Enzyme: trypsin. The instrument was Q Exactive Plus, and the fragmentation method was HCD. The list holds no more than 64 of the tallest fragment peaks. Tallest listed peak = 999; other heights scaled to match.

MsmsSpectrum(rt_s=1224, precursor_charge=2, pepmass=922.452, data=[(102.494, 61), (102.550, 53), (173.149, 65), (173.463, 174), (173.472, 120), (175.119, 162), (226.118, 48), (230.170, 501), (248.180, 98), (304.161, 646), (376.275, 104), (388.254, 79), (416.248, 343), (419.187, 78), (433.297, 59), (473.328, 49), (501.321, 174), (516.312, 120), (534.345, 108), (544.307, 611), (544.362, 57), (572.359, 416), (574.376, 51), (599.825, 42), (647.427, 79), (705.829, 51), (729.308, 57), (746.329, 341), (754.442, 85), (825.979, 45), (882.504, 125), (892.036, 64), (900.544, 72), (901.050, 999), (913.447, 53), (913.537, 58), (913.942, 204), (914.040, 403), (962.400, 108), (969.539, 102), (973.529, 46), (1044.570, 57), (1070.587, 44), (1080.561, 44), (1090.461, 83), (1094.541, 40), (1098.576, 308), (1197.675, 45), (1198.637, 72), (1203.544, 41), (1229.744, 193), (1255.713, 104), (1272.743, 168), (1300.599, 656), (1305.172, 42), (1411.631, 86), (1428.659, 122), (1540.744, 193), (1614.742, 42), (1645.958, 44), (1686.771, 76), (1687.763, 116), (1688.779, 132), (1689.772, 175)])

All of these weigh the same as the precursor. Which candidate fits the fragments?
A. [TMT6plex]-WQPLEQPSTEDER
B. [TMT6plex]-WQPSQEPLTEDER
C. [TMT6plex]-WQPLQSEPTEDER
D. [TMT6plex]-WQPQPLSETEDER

C, namely [TMT6plex]-WQPLQSEPTEDER. b and y ion matches: 11 for A, 9 for B, 16 for C and 9 for D.

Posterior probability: 0.99
Explained peaks: 175.119 [y1]; 226.118 [internal QP]; 230.170 [cleaved tag]; 304.161 [y2]; 388.254 [a1]; 416.248 [b1]; 419.187 [y3]; 516.312 [a2]; 544.307 [b2]; 705.829 [y12-18^2]; 729.308 [y6-17]; 746.329 [y6]; 754.442 [b4]; 882.504 [b5]; 913.447 [prec-18^2]; 913.942 [prec-17^2]; 962.400 [y8]; 969.539 [b6]; 1070.587 [a7]; 1080.561 [b7-18]; 1090.461 [y9]; 1098.576 [b7]; 1203.544 [y10]; 1300.599 [y11]; 1411.631 [y12-17]; 1428.659 [y12]; 1540.744 [b11]